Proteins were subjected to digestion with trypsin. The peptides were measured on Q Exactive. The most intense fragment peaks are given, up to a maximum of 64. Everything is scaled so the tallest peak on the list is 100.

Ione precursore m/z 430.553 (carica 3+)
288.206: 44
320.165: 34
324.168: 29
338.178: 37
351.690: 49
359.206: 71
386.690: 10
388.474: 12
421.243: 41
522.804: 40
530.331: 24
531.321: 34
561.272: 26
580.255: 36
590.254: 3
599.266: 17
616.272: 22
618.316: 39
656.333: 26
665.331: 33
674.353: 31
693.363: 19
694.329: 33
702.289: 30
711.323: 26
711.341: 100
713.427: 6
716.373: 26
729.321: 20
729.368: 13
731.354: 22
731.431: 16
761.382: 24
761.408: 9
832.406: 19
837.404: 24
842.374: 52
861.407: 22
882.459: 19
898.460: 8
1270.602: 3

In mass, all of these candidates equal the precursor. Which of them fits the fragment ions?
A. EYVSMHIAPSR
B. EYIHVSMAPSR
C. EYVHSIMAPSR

Result: C, EYVHSIMAPSR. b and y ions matched: 2 for A, 3 for B and 7 for C.

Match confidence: 0.90
Peak labels: [(711.341, "b6-18"), (359.206, "y3"), (842.374, "b7-18"), (674.353, "y6"), (324.168, "internal VHS"), (561.272, "y5"), (616.272, "b5"), (729.368, "b6"), (761.408, "y7"), (898.460, "y8")]